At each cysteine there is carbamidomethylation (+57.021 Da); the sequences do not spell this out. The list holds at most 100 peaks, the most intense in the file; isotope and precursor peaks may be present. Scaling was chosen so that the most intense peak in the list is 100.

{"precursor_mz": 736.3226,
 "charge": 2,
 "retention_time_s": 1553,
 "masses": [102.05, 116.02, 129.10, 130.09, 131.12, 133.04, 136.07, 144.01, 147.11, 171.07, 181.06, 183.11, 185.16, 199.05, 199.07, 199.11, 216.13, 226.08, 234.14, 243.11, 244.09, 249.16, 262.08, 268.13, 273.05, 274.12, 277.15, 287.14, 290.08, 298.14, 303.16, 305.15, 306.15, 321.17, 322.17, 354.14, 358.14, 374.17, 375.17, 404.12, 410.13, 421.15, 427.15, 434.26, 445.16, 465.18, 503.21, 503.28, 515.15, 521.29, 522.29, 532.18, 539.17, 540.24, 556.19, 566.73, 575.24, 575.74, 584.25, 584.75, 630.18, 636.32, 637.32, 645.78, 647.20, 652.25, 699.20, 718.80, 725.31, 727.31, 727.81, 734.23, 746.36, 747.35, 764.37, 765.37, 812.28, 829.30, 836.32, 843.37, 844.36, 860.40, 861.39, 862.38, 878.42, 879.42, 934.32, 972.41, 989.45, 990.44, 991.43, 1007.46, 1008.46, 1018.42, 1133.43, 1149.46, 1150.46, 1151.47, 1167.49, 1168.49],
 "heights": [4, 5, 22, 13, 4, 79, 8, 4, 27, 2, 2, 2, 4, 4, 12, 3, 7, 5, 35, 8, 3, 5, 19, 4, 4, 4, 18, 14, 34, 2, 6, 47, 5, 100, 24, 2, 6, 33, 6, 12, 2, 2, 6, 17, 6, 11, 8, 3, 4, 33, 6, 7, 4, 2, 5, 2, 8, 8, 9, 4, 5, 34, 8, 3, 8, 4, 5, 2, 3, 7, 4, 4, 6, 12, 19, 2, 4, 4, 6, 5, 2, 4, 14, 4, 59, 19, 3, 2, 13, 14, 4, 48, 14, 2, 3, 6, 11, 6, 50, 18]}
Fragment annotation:
y1 147.11
y2 234.14
y3 321.17
y4 434.26
y5 521.29
y6 636.32
y7 764.37
y8 878.42
y9 1007.46
y10 1167.49
y10^2 584.25
b2 305.15
b3 465.18
b6 836.32
y1-H2O 129.10
y1-NH3 130.09
y2-H2O 216.13
y3-H2O 303.16
y5-H2O 503.28
y7-H2O 746.36
y7-NH3 747.35
y8-H2O 860.40
y8-NH3 861.39
y9-H2O 989.45
y9-NH3 990.44
y10-NH3 1150.46
y10-H2O^2 575.24
y10-NH3^2 575.74
b2-H2O 287.14
b7-NH3 934.32
a2 277.15
precursor-H2O^2 727.31
int. EN-H2O 226.08
int. NQ 243.11
int. EN 244.09
int. CE-CO 262.08
int. IC 274.12
int. CE 290.08
int. NQD 358.14
int. CEN 404.12
int. NQDS 445.16
int. CENQ 532.18
Imm-E 102.05
Imm-C(cam) 133.04
Imm-Y 136.07
b2+i 306.15
y3+i 322.17
y5+i 522.29
y10^2+i 584.75
y6+i 637.32
precursor-H2O^2+i 727.81
y8+i 879.42
y9+i 1008.46
y10-NH3+i 1151.47
y10+i 1168.49
Candidate peptides:
* [Formyl]-YICENQDSISSK, possible
Neutral mass: 1470.631 Da

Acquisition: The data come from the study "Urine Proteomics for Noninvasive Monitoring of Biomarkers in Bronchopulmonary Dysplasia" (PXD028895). Sample source (organism): Homo sapiens. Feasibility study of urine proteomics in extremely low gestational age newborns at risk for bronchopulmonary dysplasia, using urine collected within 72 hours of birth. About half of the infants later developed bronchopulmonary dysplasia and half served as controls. Sample conditions: material: urine; time: within 72 hours of birth; extract: MStern Blotting tryptic digest. Cleaved with trypsin. Fragmentation was carried out by HCD, with Q Exactive as the instrument.